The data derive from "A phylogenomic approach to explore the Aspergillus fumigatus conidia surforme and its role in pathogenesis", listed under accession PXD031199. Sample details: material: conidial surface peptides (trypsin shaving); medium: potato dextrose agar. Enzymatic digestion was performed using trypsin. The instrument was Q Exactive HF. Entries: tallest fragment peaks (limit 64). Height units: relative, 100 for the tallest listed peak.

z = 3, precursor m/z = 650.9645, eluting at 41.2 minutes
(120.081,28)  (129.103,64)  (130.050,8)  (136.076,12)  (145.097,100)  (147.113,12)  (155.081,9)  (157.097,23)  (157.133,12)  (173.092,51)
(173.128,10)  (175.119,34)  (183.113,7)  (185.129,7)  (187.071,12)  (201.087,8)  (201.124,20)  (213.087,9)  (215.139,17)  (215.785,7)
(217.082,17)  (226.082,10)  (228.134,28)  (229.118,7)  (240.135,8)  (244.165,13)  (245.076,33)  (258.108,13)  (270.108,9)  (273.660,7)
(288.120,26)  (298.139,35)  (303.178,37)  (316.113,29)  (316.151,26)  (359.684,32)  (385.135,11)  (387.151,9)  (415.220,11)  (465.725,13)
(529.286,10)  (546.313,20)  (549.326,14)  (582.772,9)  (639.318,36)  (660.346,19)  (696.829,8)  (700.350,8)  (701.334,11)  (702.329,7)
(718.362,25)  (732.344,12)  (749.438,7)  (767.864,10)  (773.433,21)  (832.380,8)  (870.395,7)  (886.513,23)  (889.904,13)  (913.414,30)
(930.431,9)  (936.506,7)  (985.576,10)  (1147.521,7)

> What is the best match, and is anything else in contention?
TADEAADLSFPDGDQSRR
Chance of being right: 99%
Other candidates: none in contention

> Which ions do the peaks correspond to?
145.097 [a2] | 173.092 [b2] | 639.318 [y11 2+] | 175.119 [y1] | 245.076 [DE internal] | 359.684 [y6 2+] | 913.414 [y8-NH3] | 316.113 [ADE internal] | 120.081 [F immonium] | 288.120 [b3] | 718.362 [y6] | 546.313 [y4] | 201.124 [LS internal] | 217.082 [DE-CO internal] | 258.108 [AAD internal] | 889.904 [y16 2+] | 465.725 [y8 2+] | 732.344 [y13 2+] | 187.071 [AD internal] | 385.135 [PDGD internal] | 701.334 [y6-NH3] | 529.286 [y4-NH3] | 767.864 [y14 2+] | 173.128 [LS-CO internal] | 155.081 [b2-H2O] | 582.772 [y10 2+] | 930.431 [y8] | 270.108 [b3-H2O] | 387.151 [ADEA internal] | 213.087 [PD internal] | 832.380 [y15 2+] | 201.087 [EA internal] | 696.829 [y12 2+] | 700.350 [y6-H2O] | 229.118 [DL internal] | 183.113 [LS-H2O internal] | 273.660 [y4 2+] | 1147.521 [y10-NH3]
Likely interfering peptide: DSIVLLKNDQR/2 at m/z 650.87, with 303.178 [y2] | 316.151 [b3] | 415.220 [b4] | 660.346 [y5] | 773.433 [y6] | 886.513 [y7] | 985.576 [y8]